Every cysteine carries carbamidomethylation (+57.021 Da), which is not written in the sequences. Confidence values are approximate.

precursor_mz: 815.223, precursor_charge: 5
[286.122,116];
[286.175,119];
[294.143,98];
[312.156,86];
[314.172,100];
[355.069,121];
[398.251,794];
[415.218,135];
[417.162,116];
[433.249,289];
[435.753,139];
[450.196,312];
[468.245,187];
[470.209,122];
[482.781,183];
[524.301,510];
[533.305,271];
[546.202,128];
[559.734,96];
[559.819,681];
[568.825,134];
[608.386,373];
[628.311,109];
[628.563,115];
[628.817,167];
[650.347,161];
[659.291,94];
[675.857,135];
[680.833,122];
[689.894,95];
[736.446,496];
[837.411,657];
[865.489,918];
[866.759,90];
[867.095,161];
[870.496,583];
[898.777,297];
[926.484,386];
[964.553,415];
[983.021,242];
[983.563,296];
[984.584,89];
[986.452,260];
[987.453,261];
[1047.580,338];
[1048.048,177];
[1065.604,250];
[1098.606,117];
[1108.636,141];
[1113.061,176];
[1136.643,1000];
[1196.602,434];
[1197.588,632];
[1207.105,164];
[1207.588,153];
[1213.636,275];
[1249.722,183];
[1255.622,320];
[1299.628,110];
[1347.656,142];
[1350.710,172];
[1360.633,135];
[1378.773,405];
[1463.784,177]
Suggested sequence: RLQPLQEVTAIEPSPGMMEIGTMVLHDDIPNVAWKR (confident, 99%)
PTMs: none
Backbone bonds with an ion: 21 of 35
Protein match: Mitochondrial small ribosomal subunit Rsm22 (LtaPh_2403200, A0A640KIN5)
Position in protein: 478-513
Precursor neutral mass: 4071.079 Da
Fragment ions:
[286.122,116] (internal PGM);
[286.175,119] (internal TAI);
[294.143,98] (?);
[312.156,86] (?);
[314.172,100] (internal AIE);
[355.069,121] (?);
[398.251,794] (b3);
[415.218,135] (internal TAIE);
[417.162,116] (internal PGMM);
[433.249,289] (b7(2+));
[435.753,139] (y7(2+));
[450.196,312] (?);
[468.245,187] (internal PLQE);
[470.209,122] (internal PSPGM);
[482.781,183] (b8(2+));
[524.301,510] (b9-H2O(2+));
[533.305,271] (b9(2+));
[546.202,128] (internal PGMME);
[559.734,96] (?);
[559.819,681] (b10-H2O(2+));
[568.825,134] (b10(2+));
[608.386,373] (b5);
[628.311,109] (?);
[628.563,115] (?);
[628.817,167] (?);
[650.347,161] (?);
[659.291,94] (internal PGMMEI);
[675.857,135] (y11(2+));
[680.833,122] (?);
[689.894,95] (b12(2+));
[736.446,496] (b6);
[837.411,657] (y22(3+));
[865.489,918] (b7);
[866.759,90] (?);
[867.095,161] (?);
[870.496,583] (y7);
[898.777,297] (y24(3+));
[926.484,386] (y16(2+));
[964.553,415] (b8);
[983.021,242] (y17(2+));
[983.563,296] (y8);
[984.584,89] (?);
[986.452,260] (?);
[987.453,261] (?);
[1047.580,338] (b9-H2O);
[1048.048,177] (?);
[1065.604,250] (b9);
[1098.606,117] (y9);
[1108.636,141] (?);
[1113.061,176] (y19(2+));
[1136.643,1000] (b10);
[1196.602,434] (y10-NH3);
[1197.588,632] (?);
[1207.105,164] (y21(2+));
[1207.588,153] (?);
[1213.636,275] (y10);
[1249.722,183] (b11);
[1255.622,320] (b23(2+));
[1299.628,110] (?);
[1347.656,142] (y24(2+));
[1350.710,172] (y11);
[1360.633,135] (?);
[1378.773,405] (b12);
[1463.784,177] (y12)

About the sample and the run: Species listed for the study: Leishmania tarentolae and Trypanosoma cruzi cruzi. Cryo-EM study of mitoribosomes purified from the kinetoplastid parasites Leishmania tarentolae and Trypanosoma cruzi. Proteomics of the purified mitoribosome samples identifies their protein composition. The two species are analysed separately, without a treatment comparison. The digesting enzyme was trypsin. Data were collected with HCD fragmentation on Q Exactive.